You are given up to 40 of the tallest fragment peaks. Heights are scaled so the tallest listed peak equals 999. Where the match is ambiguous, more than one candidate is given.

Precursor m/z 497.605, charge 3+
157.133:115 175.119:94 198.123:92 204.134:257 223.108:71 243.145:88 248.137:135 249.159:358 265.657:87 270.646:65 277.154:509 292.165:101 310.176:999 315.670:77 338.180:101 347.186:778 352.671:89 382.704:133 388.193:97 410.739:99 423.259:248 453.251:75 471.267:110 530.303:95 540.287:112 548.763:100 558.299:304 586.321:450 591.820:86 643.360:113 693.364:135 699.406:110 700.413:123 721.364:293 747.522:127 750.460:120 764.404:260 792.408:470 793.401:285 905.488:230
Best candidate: RKE(cam)SYAIYIYK
Estimated probability: 0.30
Not ruled out: RK(cam)ESYAIYIYK, probability 0.25; (cam)-RKESYAIYIYK, probability 0.20; something unlisted, probability 0.25
Precursor neutral mass: 1489.793 Da
Annotated peaks under the best match:
157.133 115 unknown
175.119 94 unknown
198.123 92 unknown
204.134 257 unknown
223.108 71 unknown
243.145 88 unknown
248.137 135 unknown
249.159 358 internal-IY-CO
265.657 87 unknown
270.646 65 b4-H2O 2+
277.154 509 internal-IY
292.165 101 y2-H2O
310.176 999 y2
315.670 77 unknown
338.180 101 unknown
347.186 778 unknown
352.671 89 b5-NH3 2+
382.704 133 unknown
388.193 97 b6-NH3 2+
410.739 99 unknown
423.259 248 y3
453.251 75 b7 2+
471.267 110 b3
530.303 95 a4
540.287 112 b4-H2O
548.763 100 unknown
558.299 304 b4
586.321 450 y4
591.820 86 unknown
643.360 113 unknown
693.364 135 a5
699.406 110 y5
700.413 123 unknown
721.364 293 b5
747.522 127 unknown
750.460 120 unknown
764.404 260 a6
792.408 470 b6
793.401 285 unknown
905.488 230 b7

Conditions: Proteolytic enzyme: trypsin. Mass spectrometer used: Q Exactive HF.